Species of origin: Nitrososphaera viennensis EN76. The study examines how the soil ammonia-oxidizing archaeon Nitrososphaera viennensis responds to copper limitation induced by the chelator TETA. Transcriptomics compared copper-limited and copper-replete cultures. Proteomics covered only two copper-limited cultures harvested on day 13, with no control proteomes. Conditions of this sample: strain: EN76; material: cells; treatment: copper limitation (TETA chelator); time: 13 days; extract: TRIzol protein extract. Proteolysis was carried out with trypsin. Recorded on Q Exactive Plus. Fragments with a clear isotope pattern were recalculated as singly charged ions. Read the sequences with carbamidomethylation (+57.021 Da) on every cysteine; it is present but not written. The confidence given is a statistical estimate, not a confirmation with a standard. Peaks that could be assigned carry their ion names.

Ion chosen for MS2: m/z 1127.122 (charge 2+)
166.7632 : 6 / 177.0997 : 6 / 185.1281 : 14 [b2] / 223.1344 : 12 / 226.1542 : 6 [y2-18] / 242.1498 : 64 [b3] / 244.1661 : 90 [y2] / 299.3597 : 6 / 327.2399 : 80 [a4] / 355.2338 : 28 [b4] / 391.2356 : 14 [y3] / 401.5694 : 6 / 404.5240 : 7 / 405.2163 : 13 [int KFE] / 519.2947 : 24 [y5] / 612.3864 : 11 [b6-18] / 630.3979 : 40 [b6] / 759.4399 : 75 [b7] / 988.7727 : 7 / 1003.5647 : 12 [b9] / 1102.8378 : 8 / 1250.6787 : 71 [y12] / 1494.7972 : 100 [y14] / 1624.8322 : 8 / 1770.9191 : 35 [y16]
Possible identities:
  LAGIKFEPFPITYTGVGAFPK	0.99
PTMs: none
Elemental formula: C111H165N23O27
Monoisotopic mass: 2252.2245 Da
Share of listed intensity explained: 91%
Bond coverage: 10 of 20
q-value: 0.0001
Source protein: RNA 2',3'-cyclic phosphodiesterase (NVIE_2576, A0A060HTK6)
Location: 62-82
Taxon: Nitrososphaera viennensis
Observed mass: 2252.229 Da
Residues the ladder does not order: L1-A2, P8-F9, P10-V16, G17-A18, P20-K21